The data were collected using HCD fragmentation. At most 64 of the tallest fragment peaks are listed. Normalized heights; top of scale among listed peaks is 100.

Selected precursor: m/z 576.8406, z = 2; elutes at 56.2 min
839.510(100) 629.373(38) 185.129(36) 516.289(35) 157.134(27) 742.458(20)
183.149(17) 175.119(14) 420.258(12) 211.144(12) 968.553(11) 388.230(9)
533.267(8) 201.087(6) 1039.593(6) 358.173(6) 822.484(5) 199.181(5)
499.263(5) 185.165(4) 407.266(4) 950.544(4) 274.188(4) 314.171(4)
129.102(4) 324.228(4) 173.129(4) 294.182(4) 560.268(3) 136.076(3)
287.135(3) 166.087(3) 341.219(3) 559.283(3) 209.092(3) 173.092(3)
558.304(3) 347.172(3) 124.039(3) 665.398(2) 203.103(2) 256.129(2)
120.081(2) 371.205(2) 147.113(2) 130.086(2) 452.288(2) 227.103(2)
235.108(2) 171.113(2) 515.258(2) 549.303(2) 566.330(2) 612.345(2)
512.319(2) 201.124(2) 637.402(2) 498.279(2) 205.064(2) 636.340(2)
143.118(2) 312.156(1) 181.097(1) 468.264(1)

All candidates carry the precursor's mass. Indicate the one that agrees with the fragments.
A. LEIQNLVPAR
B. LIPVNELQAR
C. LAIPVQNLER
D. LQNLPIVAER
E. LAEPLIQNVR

E = LAEPLIQNVR.

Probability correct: 99%
Peaks accounted for: {"157.13": "a2", "173.09": "int. AE-CO", "175.12": "y1", "183.15": "int. PL-CO", "185.13": "b2", "201.09": "int. AE", "209.09": "int. EP-H2O", "211.14": "int. PL", "227.10": "int. EP", "274.19": "y2", "314.17": "b3", "324.23": "int. PLI", "371.21": "y3-NH3", "388.23": "y3", "420.26": "y7^2", "452.29": "int. PLIQ", "498.28": "y4-H2O", "499.26": "y4-NH3", "516.29": "y4", "566.33": "int. PLIQN", "612.35": "y5-NH3", "629.37": "y5", "665.40": "int. PLIQNV", "742.46": "y6", "822.48": "y7-NH3", "839.51": "y7", "950.54": "y8-H2O", "968.55": "y8", "1039.59": "y9"}